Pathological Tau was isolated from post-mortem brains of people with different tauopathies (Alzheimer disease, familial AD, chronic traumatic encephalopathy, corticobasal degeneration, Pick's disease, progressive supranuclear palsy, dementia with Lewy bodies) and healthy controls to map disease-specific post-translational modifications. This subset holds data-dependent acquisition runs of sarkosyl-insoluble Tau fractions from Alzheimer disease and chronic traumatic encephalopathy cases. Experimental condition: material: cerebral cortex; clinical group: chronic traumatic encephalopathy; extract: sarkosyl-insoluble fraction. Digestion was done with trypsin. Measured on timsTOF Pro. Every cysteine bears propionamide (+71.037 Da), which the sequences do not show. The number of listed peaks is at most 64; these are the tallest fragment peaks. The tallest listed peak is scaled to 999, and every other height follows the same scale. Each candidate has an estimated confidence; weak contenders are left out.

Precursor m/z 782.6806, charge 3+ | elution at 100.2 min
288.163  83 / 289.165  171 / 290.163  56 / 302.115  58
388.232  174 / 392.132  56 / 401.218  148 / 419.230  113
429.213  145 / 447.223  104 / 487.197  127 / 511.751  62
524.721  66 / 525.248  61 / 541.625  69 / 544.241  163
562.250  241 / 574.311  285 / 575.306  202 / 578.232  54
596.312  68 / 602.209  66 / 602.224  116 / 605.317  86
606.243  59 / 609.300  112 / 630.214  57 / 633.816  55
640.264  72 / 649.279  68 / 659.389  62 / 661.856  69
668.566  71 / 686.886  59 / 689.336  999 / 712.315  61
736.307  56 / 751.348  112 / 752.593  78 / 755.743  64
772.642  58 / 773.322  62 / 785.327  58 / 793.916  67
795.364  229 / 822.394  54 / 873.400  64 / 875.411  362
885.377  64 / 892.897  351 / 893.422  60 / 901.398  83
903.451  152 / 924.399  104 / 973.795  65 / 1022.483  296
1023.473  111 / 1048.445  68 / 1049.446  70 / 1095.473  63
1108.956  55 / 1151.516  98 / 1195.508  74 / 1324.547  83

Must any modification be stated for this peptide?
Modified: yes (oxidation on M9).

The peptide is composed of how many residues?
It contains 19 residues.

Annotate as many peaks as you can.
- y3, 289.17
- y4, 388.23
- y5, 574.31
- y6, 689.34
- y7, 875.41
- y8, 1022.48
- y8^2, 511.75
- y9, 1151.52
- y14^2, 892.90
- b4, 447.22
- b5, 562.25
- b8, 901.40
- b9, 1048.45
- b10, 1195.51
- b11, 1324.55
- b4-H2O, 429.21
- b5-H2O, 544.24
- a4, 419.23
- internal WD, 302.12
- internal PQNM[Oxidation], 487.20
- b9 isotope, 1049.45

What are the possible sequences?
1. EFGIDPQNM[Oxidation]FEFWDWVGGR (prob. 0.99)